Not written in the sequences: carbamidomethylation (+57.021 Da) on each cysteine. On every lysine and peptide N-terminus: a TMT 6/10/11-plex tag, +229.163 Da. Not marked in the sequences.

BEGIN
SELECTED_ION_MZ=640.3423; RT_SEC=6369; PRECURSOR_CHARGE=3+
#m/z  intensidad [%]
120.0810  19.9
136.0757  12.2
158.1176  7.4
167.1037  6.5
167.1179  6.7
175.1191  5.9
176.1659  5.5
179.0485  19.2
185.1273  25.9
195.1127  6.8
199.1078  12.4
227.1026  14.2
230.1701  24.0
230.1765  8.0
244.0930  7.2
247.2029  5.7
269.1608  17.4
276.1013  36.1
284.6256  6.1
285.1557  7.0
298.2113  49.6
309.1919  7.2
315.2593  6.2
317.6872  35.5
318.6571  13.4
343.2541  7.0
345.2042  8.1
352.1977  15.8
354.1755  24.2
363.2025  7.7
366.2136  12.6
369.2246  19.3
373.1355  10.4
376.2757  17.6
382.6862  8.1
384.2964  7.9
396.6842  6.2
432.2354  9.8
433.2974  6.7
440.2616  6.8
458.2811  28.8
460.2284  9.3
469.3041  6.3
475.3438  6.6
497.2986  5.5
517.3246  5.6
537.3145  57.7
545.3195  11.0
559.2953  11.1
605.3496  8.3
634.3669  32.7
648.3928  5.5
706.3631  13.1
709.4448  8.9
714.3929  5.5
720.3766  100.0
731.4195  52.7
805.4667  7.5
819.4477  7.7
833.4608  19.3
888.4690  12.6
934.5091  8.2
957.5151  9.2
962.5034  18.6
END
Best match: LDFDLEPEPPPAPPR, 99%
Modifications: only the fixed ones
Share of listed intensity explained: 57%
Cleavages seen: 12 of 14
Protein: Serine/threonine-protein kinase N2 (PKN2, Q16513)
Species: Homo sapiens
Precursor neutral mass: 1918.005 Da
Order not shown by the fragments: P7-E8
Annotation: 120.0810 -> imm F, 167.1179 -> internal PP-CO, 175.1191 -> y1, 195.1127 -> internal PP, 199.1078 -> internal EP-CO, 227.1026 -> internal EP, 230.1701 -> tag ion, 269.1608 -> y5++, 315.2593 -> a1, 317.6872 -> y6++, 343.2541 -> b1, 352.1977 -> y3-NH3, 363.2025 -> internal PPPA, 366.2136 -> y7++, 369.2246 -> y3, 440.2616 -> y4, 458.2811 -> b2, 537.3145 -> y5, 605.3496 -> b3, 634.3669 -> y6, 714.3929 -> y7-NH3, 720.3766 -> b4, 731.4195 -> y7, 805.4667 -> a5, 833.4608 -> b5, 934.5091 -> a6, 957.5151 -> y9, 962.5034 -> b6

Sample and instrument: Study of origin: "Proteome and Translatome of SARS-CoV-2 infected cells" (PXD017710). This sample is of Homo sapiens origin. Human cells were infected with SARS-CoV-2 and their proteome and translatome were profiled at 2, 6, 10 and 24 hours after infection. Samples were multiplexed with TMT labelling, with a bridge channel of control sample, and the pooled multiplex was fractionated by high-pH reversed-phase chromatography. Sample conditions: run type: fraction series; material: cells; fraction: 2. Proteolysis was carried out with trypsin. Mass spectrometer: Q Exactive HF. Fragmentation method: HCD.